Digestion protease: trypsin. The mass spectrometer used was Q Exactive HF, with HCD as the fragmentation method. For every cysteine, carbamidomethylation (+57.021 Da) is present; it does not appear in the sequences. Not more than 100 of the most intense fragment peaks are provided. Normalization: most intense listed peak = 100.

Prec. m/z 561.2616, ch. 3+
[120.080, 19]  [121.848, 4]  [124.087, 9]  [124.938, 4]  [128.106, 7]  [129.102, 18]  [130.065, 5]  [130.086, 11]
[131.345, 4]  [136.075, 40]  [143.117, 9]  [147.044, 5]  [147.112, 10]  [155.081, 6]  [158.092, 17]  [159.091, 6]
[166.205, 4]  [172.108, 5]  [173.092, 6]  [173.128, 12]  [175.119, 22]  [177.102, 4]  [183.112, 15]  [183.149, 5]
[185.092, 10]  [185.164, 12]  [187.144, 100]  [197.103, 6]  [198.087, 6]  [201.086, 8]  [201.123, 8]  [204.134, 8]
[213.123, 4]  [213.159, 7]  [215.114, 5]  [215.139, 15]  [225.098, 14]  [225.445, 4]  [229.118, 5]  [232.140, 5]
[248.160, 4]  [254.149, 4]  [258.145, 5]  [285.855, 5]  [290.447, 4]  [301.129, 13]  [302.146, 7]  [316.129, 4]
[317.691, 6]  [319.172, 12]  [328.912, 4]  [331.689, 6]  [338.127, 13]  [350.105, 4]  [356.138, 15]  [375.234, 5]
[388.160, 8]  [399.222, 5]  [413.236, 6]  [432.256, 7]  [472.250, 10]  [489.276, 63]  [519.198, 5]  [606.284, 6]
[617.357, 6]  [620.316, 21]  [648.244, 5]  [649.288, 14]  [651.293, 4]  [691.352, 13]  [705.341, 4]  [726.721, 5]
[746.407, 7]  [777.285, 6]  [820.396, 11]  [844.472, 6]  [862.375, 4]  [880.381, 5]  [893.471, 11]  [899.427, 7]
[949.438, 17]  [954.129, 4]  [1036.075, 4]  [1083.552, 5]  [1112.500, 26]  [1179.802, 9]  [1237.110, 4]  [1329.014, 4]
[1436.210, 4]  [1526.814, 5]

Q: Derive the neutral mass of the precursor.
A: 1680.763 Da, obtained as 3 × (m/z − 1.00728).

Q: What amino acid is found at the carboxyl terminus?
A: Arginine, i.e. R.

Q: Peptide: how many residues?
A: Length: 15 residues.

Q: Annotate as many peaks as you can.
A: 175.119 y1 | 232.140 y2 | 319.172 y3 | 432.256 y4 | 489.276 y5 | 620.316 y6 | 691.352 y7 | 820.396 y8 | 949.438 y9 | 1112.500 y10 | 215.139 b2 | 862.375 b7 | 158.092 y1-17 | 215.114 y2-17 | 302.146 y3-17 | 472.250 y5-17 | 187.144 a2 | 173.092 internal-EA-28 | 173.128 internal-LS-28 | 183.112 internal-LS-18 | 197.103 internal-SH-28 | 201.086 internal-EA | 201.123 internal-LS | 225.098 internal-SH | 258.145 internal-GLS | 301.129 internal-HY | 338.127 internal-MSH-18 | 356.138 internal-MSH | 388.160 internal-SHY | 519.198 internal-MSHY | 136.075 imm(Y)

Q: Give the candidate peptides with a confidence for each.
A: TLMSHYEEAMGLSGR (0.99)

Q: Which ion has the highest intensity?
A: Assignment for m/z 187.144: a2, i.e. the first 2 residues (TL), charge 1+, minus CO.

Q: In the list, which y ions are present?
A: y1, y2, y3, y4, y5, y6, y7, y8, y9 and y10.

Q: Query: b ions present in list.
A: b2 and b7.

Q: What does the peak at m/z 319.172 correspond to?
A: That's y3 at m/z 319.172, in other words the last 3 residues (SGR), charge 1+.